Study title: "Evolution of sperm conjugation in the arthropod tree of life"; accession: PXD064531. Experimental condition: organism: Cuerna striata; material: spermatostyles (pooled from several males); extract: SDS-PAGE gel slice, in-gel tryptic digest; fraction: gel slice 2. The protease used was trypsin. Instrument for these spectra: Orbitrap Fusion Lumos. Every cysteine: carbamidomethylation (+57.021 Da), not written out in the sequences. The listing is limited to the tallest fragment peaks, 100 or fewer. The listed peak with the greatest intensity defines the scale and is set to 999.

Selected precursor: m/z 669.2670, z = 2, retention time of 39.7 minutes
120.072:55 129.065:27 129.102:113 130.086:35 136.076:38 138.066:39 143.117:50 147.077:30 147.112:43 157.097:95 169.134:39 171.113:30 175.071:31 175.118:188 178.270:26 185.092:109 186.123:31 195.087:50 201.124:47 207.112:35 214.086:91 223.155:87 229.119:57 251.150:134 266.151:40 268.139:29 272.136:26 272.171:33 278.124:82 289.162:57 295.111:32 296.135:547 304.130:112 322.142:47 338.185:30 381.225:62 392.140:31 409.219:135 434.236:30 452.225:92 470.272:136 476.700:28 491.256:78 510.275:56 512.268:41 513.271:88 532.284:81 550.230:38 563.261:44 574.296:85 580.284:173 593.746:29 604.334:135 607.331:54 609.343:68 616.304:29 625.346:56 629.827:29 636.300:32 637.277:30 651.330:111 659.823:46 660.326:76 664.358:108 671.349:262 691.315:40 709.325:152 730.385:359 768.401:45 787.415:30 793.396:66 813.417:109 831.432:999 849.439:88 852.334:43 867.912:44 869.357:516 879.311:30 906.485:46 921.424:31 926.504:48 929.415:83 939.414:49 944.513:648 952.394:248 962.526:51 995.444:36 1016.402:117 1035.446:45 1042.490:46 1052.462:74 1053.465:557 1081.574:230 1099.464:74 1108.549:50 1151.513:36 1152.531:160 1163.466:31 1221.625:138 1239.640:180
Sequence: SSFM(ox)CEQYNR
Assignment confidence: 99%
Modified residues: oxidation on M4 | Theoretical neutral mass: 1336.5176 Da | Error: +1.4 ppm | Intensity explained: 19% | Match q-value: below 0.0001 | Precursor neutral mass: 1336.519 Da | Residues the ladder does not order: none
Fragment matches: y1 (175.118), y2 (289.162), y3 (452.225), y4 (580.284), y5 (709.325), y6 (869.357), y8 (1163.466), b2 (175.071), b3 (322.142), y2-NH3 (272.136), y4-NH3 (563.261), y5-H2O (691.315), y6-NH3 (852.334), y7-CH4SO (952.394), y8-CH4SO (1099.464), b3-H2O (304.130), a2 (147.077), immonium Y (136.076)
Apparently also in the isolation window: IDSDLEGHPTPR [z=2] - b2 (229.119), y2 (272.171), y4 (470.272), y5 (607.331), y7 (793.396), y8 (906.485)